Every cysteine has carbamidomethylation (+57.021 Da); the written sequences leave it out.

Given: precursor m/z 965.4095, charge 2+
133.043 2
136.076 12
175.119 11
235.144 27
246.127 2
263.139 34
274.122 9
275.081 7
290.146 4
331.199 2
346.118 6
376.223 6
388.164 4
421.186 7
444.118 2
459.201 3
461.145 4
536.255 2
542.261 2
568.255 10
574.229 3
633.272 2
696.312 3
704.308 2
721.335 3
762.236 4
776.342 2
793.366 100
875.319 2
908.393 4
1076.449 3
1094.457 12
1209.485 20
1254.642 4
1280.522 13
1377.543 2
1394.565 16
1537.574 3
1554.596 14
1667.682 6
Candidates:
* YVICNADEGDPGAFMDR (0.99)
Chemical formula: C81H120N22O29S2 | Error: +0.6 ppm | Cleavages seen: 13 of 16 | Source protein: Hydrogenase subunit (hoxF, P74024) | Protein positions: 195-211 | Taxon: Synechocystis sp. | Precursor neutral mass: 1928.804 Da | Residues whose order the peaks leave open: Y1-V2, E8-G9, G12-A13
Ion assignments: Imm-C(cam) 133.043, Imm-Y 136.076, y1 175.119, a2 235.144, int IC-CO 246.127, b2 263.139, int IC 274.122, int CN 275.081, y2 290.146, int CNA 346.118, b3 376.223, int ICN 388.164, y3 421.186, int ICNA 459.201, int CNAD 461.145, b4 536.255, y4 568.255, b5-NH3 633.272, y6 696.312, b6-NH3 704.308, b6 721.335, y7-NH3 776.342, y7 793.366, y8 908.393, y10-H2O 1076.449, y10 1094.457, y11 1209.485, y12 1280.522, y13-NH3 1377.543, y13 1394.565, y14-NH3 1537.574, y14 1554.596, y15 1667.682

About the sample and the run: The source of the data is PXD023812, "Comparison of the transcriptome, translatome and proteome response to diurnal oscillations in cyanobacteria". Species of origin: Synechocystis sp. PCC 6803 substr. GT-I. Sample details: strain: PCC 6803 substrain GT-I; material: cells; medium: BG-11; setting: turbidostat photobioreactor, artificial day-night light regime, 7% CO2. Protease used: trypsin. Instrument and fragmentation method: Q Exactive HF, HCD.